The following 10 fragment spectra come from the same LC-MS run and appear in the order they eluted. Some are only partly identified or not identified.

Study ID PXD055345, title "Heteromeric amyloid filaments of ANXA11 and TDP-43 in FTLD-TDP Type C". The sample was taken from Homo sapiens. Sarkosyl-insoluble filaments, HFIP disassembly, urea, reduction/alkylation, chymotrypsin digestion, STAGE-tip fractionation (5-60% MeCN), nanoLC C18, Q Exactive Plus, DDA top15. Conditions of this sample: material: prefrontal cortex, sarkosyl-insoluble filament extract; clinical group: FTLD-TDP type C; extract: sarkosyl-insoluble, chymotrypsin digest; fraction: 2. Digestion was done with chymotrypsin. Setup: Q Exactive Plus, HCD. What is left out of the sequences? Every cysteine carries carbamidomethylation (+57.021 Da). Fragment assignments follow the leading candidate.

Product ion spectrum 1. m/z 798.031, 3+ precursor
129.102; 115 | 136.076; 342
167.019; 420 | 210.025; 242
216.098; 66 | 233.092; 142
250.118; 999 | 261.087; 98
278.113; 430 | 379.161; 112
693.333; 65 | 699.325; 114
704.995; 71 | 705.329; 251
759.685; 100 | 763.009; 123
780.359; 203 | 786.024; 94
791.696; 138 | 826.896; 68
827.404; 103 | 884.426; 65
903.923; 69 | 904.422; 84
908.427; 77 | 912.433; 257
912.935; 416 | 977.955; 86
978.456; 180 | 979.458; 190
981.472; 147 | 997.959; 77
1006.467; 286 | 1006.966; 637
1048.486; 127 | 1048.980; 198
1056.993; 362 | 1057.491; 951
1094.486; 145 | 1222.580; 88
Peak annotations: y6 = 693.333; y7 = 780.359; y8 = 908.427; y9 = 979.458; y10 = 1094.486; y11 = 1222.580; y15++ = 826.896; y17++ = 912.433; y18++ = 977.955; y19++ = 1006.467; y20++ = 1056.993; y20+++ = 704.995; b2 = 278.113; b3 = 379.161; y17-NH3++ = 903.923; y19-NH3++ = 997.959; b2-NH3 = 261.087; a2 = 250.118; precursor-NH3+++ = 791.696; internal-TN = 216.098; imm. Y = 136.076; y20+++ isotope = 705.329; y15++ isotope = 827.404; y17-NH3++ isotope = 904.422; y17++ isotope = 912.935; y18++ isotope = 978.456; y19++ isotope = 1006.966; y20++ isotope = 1057.491
Candidate peptides:
* NYTGMGNSTNKKDAQSNAARDF at M+2, 98%

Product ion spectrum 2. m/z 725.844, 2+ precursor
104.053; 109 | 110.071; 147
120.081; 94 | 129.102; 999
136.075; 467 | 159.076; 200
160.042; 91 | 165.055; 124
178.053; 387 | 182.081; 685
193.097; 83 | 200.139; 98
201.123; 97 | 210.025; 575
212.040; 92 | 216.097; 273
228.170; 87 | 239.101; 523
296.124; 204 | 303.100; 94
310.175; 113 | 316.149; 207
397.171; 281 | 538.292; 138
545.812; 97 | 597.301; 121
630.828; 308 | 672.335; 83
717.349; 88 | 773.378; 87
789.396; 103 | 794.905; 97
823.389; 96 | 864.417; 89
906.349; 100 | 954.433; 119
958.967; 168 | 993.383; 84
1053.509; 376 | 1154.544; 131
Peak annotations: y1 = 182.081; y2 = 239.101; y3 = 296.124; y4 = 397.171; b2 = 200.139; internal-TGG = 216.097; imm. M = 104.053; imm. Y = 136.075
Candidate peptides:
* KAKYESDMVTGGY at M+2, 90%

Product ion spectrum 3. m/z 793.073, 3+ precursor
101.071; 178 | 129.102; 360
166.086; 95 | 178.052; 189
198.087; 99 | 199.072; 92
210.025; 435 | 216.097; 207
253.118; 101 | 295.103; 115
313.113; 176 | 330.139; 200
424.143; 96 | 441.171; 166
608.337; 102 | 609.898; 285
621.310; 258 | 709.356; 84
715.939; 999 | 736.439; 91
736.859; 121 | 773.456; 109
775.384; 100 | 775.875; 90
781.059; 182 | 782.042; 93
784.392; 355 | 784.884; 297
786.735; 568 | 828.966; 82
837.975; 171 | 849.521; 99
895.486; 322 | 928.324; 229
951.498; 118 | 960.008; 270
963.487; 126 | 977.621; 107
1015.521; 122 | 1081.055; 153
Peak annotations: y1 = 166.086; y2 = 253.118; y5 = 608.337; y6 = 736.439; y7 = 849.521; y8 = 977.621; y10++ = 609.898; y12++ = 715.939; y13++ = 773.456; y14++ = 837.975; y15++ = 895.486; y16++ = 960.008; y18++ = 1081.055; b2 = 216.097; b3 = 330.139; y14-H2O++ = 828.966; y16-NH3++ = 951.498; y17-NH3++ = 1015.521; b2-H2O = 198.087; b2-NH3 = 199.072; b3-NH3 = 313.113; b4-NH3 = 441.171; b8-H2O = 928.324; a1 = 101.071; precursor-H2O+++ = 786.735
Candidate peptides:
* QSNQEDEDPDIKKIKKVQSF at M+1, 99%

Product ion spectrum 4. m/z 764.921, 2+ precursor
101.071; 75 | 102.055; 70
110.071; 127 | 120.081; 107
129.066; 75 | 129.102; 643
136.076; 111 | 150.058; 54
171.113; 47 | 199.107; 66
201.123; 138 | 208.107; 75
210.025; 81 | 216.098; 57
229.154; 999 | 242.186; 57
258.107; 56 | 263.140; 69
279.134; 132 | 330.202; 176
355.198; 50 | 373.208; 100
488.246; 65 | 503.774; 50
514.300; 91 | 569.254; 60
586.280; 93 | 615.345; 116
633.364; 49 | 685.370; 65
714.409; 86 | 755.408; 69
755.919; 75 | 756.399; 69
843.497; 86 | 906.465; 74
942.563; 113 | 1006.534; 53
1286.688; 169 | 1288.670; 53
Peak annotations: y2 = 229.154; y3 = 330.202; y8 = 843.497; y9 = 942.563; b2 = 129.066; b3 = 258.107; b6 = 586.280; b6-NH3 = 569.254; a2 = 101.071; precursor-H2O++ = 755.408; precursor-NH3++ = 755.919; internal-GVTP = 355.198; imm. E = 102.055
Candidate peptides:
* GAETNIVTKQGVTPL at M+1, 90%

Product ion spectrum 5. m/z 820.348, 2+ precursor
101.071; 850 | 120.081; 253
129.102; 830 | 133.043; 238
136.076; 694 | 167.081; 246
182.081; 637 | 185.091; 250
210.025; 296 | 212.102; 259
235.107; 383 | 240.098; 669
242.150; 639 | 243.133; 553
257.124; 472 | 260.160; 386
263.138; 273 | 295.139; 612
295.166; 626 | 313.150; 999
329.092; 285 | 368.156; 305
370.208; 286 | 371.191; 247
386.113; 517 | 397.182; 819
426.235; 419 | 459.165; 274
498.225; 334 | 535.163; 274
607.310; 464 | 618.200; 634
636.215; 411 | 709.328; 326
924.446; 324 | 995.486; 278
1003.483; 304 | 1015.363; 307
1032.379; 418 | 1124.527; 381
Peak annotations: y1 = 182.081; y2 = 295.166; y5 = 607.310; y9 = 1003.483; b5 = 535.163; b6 = 636.215; b10 = 1032.379; b3-H2O = 329.092; b4-H2O = 386.113; b6-H2O = 618.200; b10-NH3 = 1015.363; internal-TPN-H2O = 295.139; internal-TPN = 313.150; internal-PNAN = 397.182; internal-PSQI = 426.235; imm. Q = 101.071; imm. C(cam) = 133.043; imm. Y = 136.076
Candidate peptides:
* EGCGMTPNANPSQIY at M+1, 90%

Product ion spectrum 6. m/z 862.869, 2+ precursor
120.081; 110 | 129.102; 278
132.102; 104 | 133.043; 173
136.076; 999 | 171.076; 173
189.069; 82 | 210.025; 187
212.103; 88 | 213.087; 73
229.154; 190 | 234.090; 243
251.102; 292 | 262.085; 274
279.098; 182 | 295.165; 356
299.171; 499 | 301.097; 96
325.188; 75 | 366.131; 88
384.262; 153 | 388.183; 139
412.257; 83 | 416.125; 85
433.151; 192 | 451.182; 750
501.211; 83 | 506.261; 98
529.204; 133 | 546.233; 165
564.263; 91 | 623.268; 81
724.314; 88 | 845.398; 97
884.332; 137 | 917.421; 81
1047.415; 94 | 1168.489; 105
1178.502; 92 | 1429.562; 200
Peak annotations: y1 = 132.102; y2 = 295.165; y7 = 917.421; y9 = 1178.502; b2 = 262.085; b4 = 433.151; b5 = 546.233; b12 = 1429.562; b3-H2O = 301.097; b4-NH3 = 416.125; b5-NH3 = 529.204; b9-NH3 = 1047.415; a1 = 133.043; a2 = 234.090; internal-SY = 251.102; internal-YD = 279.098; internal-SYD = 366.131; imm. Y = 136.076
Candidate peptides:
* CTGNLCTKESYDYL at M+1, 90%

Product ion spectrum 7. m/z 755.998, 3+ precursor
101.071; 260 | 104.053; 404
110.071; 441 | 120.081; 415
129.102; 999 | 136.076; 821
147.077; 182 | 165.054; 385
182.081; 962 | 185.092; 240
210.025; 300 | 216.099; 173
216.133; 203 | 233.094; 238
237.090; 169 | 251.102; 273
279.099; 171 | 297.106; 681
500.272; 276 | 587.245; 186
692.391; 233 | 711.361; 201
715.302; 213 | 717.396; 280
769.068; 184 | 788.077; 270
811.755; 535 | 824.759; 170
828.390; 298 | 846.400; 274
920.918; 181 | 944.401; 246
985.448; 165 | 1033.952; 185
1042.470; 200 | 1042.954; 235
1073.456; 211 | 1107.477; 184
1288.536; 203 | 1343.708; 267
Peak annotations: y1 = 182.081; y2 = 297.106; y7 = 944.401; y8 = 1073.456; y10 = 1288.536; b7 = 846.400; b15++ = 920.918; b17++ = 1042.470; y2-H2O = 279.099; b5-H2O = 587.245; b6-H2O = 715.302; b7-H2O = 828.390; b17-NH3++ = 1033.952; a2 = 233.094; internal-SQ = 216.099; internal-SK = 216.133; imm. Q = 101.071; imm. M = 104.053; imm. F = 120.081; imm. Y = 136.076
Candidate peptides:
* EMSKEQLMSQEERSFQDY at M+1, 90%

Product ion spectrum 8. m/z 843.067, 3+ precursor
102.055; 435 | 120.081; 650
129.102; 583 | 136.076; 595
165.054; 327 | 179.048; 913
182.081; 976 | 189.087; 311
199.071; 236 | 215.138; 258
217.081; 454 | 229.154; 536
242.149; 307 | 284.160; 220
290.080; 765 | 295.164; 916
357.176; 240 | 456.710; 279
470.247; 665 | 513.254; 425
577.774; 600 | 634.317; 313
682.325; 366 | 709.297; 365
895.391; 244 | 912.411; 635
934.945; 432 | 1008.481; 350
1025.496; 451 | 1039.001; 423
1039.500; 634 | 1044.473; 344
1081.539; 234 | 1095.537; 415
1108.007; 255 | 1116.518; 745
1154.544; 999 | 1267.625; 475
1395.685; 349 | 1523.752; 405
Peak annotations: y1 = 182.081; y2 = 295.164; b4 = 470.247; b6 = 682.325; b8 = 912.411; b8++ = 456.710; b9 = 1025.496; b9++ = 513.254; b10 = 1154.544; b10++ = 577.774; b11 = 1267.625; b11++ = 634.317; b12 = 1395.685; b13 = 1523.752; b16++ = 934.945; b17++ = 1008.481; b19++ = 1116.518; b8-NH3 = 895.391; b19-NH3++ = 1108.007; internal-DT-CO = 189.087; internal-DT-H2O = 199.071; internal-DT = 217.081; internal-IQ = 242.149; imm. E = 102.055; imm. F = 120.081; imm. Y = 136.076
Candidate peptides:
* GRQQPDTELEIQQKCGFSELY at M+1, 99%

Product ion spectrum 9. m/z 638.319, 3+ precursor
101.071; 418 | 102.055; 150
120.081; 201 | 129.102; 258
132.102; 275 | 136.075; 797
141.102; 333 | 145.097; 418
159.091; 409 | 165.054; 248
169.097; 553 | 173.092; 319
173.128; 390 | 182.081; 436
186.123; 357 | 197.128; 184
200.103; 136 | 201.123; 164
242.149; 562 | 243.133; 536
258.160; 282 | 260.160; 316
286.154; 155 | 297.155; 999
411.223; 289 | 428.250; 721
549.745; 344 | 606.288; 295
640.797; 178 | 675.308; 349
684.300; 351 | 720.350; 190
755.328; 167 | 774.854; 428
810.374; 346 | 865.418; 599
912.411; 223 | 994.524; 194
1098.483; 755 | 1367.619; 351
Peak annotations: y1 = 132.102; y2 = 260.160; y4 = 428.250; b2 = 286.154; b7 = 912.411; b9 = 1098.483; b9++ = 549.745; b10++ = 606.288; y2-H2O = 242.149; y2-NH3 = 243.133; y4-NH3 = 411.223; b11-H2O++ = 640.797; b12-H2O = 1367.619; a2 = 258.160; internal-PAQ = 297.155; imm. Q = 101.071; imm. E = 102.055; imm. W = 159.091
Candidate peptides:
* WVERPEDGELSSVPAQL at M+1, 90%

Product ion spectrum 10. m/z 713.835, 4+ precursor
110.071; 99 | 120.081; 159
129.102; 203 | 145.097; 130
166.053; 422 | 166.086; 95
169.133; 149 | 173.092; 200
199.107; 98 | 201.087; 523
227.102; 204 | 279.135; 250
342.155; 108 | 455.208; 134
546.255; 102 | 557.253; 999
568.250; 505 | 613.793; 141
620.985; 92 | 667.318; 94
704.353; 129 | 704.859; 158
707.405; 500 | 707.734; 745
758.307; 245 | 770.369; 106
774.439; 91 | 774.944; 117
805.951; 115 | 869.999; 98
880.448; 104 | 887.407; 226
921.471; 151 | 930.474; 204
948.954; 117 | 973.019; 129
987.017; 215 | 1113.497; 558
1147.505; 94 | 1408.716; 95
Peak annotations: y12++ = 704.353; b6 = 758.307; imm. H = 110.071; y12++ isotope = 704.859
Candidate peptides:
* AHYEEQPVEEVMPVLEEKERSASY at M+3, 20%
* HRTLDRFKLDDVTDEYLMSMYGF, 20%